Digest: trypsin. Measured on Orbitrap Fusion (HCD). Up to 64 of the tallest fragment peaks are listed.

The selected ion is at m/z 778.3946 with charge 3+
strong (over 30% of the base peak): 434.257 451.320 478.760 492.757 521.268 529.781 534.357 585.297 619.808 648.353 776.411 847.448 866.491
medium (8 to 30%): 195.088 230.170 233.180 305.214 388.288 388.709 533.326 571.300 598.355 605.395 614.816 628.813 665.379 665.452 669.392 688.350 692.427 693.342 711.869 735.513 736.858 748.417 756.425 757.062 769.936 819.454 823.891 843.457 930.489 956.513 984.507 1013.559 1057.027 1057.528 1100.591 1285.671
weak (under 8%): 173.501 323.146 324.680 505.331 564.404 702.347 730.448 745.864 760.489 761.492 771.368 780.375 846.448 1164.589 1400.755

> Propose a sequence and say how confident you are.
[+304.2071]-EVDQAHGQSFSSSAM[+15.9949]K[+304.2071]
Estimated confidence: 0.99

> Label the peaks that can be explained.
847.45 b5, 451.32 y1, 648.35 b3, 776.41 b4, 585.30 b8(2+), 521.27 b7(2+), 492.76 b6(2+), 619.81 b9-18(2+), 534.36 y2-64, 866.49 y6-64, 434.26 b1, 628.81 b9(2+), 692.43 y4-64, 605.40 y3-64, 305.21 whole tag, 757.06 parent-64(3+), 533.33 b2, 1100.59 y8-64, 984.51 b6, 819.45 a5, 1285.67 y10-64, 930.49 y6, 693.34 b10-18(2+), 756.43 y4, 736.86 b11-18(2+), 598.36 y2, 1013.56 y7-64, 843.46 y5, 669.39 y3, 195.09 HG internal, 956.51 a6, 748.42 a4, 823.89 b13-18(2+), 745.86 b11(2+), 780.38 b12-18(2+), 323.15 HGQ internal, 1164.59 y8, 702.35 b10(2+), 505.33 a2

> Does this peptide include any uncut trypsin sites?
None.

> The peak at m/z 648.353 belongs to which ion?
The ion at m/z 648.353 is b3, corresponding to the first 3 residues (EVD), charge 1+.

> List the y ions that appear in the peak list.
y1, y2, y3, y4, y5, y6 and y8.

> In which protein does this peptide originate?
Transmembrane protein 201 (Tmem201, D3ZBW3), residues 195 to 210.